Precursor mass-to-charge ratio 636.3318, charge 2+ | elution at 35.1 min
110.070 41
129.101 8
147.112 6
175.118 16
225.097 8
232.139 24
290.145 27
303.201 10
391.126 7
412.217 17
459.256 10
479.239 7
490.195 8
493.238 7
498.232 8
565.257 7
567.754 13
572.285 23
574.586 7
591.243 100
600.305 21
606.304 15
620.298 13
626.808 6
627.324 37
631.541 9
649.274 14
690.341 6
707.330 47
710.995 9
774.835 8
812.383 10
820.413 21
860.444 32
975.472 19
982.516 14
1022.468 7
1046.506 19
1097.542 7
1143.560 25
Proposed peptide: KPAN(+0.98)GLTALDDR (confident, 99%)
Chemical formula: C53H90N16O20
Calculated mass: 1270.6517 Da
Precursor neutral mass: 1270.649 Da
Ion assignments:
mz,ion
627.32,precursor-H2O++
860.44,y8
290.15,y2
1143.56,y11
572.29,y11++
975.47,y9
1046.51,y10
412.22,b4
175.12,y1
982.52,b10
1097.54,b11
690.34,y6

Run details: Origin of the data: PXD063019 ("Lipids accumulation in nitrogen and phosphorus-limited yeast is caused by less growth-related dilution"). The study covers Yarrowia lipolytica and Rhodotorula toruloides. Sample conditions: strain: IFO0880; material: cells; method: label-free data-dependent acquisition, Orbitrap Fusion Lumos. Digestion: trypsin. How were the ions fragmented? By HCD.